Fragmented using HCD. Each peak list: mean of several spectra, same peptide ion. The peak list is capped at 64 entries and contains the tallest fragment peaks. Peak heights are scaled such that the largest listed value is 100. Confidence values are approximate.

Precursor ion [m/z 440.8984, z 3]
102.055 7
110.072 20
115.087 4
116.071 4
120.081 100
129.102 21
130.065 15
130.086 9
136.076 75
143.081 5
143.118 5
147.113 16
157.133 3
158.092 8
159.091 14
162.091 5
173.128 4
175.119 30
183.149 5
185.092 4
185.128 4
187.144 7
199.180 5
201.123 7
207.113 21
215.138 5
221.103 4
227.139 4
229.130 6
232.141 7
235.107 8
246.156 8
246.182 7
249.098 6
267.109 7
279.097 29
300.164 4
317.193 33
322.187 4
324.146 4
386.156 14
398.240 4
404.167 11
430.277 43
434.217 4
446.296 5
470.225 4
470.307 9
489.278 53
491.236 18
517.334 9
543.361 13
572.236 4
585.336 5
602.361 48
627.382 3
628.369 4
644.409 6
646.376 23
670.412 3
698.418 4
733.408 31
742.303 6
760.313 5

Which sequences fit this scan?
EHHWSTLLAAR
ID confidence: 0.99

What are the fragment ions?
102.055 is a1, 110.072 is imm(H), 158.092 is y1-NH3, 159.091 is imm(W), 175.119 is y1, 229.130 is y2-NH3, 246.156 is y2, 249.098 is b2-H2O, 267.109 is b2, 300.164 is y3-NH3, 317.193 is y3, 386.156 is b3-H2O, 404.167 is b3, 430.277 is y4, 543.361 is y5, 572.236 is b4-H2O, 627.382 is y6-NH3, 644.409 is y6, 760.313 is b6-H2O

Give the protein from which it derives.
Putative protein YbeM (ybeM, P0DP64), residues 105 to 115.

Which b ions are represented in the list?
b2 and b3.

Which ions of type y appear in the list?
y1, y2, y3, y4, y5 and y6.

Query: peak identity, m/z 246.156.
At m/z 246.156: y2, corresponding to the last 2 residues (AR), charge 1+.